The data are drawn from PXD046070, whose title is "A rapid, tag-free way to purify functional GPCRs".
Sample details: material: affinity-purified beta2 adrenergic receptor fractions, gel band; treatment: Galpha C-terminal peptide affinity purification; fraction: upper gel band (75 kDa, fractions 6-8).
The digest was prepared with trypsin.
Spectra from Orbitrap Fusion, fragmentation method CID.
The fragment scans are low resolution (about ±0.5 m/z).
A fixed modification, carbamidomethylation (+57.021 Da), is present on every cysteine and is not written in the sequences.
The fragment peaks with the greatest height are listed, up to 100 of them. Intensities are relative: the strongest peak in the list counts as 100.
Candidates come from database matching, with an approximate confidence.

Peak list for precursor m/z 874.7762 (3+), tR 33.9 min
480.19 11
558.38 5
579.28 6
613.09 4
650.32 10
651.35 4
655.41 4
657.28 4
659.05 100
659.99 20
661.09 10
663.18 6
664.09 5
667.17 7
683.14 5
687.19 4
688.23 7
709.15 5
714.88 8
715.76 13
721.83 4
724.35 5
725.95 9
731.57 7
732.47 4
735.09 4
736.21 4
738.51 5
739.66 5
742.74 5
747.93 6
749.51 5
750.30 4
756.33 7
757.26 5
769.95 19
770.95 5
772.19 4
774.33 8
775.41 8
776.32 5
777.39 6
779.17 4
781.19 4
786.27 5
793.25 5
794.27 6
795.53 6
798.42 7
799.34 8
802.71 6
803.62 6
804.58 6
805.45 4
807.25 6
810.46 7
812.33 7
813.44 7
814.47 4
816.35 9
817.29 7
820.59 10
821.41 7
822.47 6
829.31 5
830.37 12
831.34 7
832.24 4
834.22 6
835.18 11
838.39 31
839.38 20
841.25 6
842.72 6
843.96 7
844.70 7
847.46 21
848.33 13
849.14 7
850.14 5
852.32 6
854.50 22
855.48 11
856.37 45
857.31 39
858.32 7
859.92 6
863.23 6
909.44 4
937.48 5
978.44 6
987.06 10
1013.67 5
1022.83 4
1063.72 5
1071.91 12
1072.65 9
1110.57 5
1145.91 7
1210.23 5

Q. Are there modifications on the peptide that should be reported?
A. Yes (oxidation on M23).

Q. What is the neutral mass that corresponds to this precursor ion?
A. Take the m/z, subtract 1.00728, multiply what remains by 3, and you get 2621.307 Da.

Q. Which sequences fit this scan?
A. SEAIKGAVVGIDLGTTNSCVAVM[+15.9949]EGK (confidence 0.99)

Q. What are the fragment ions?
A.
480.19,y4
579.28,y5
650.32,y6
651.35,y6 M+1
749.51,y7
756.33,b8
799.34,y15^2
838.39,b9-NH3
839.38,b9-NH3 M+1
856.37,y16^2
909.44,y8
987.06,b20^2
1071.91,b22^2
1110.57,y10

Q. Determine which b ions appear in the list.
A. b8, b20 and b22.

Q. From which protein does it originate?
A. Stress-70 protein, mitochondrial (HSPA9, A0A0D9RKY9, Chlorocebus sabaeus), residues 48 to 73.

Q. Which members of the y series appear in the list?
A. y4, y5, y6, y7, y8, y10, y15 and y16.

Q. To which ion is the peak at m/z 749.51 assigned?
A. The signal at m/z 749.51 is annotated y7: the last 7 residues (VAVMEGK), charge 1+.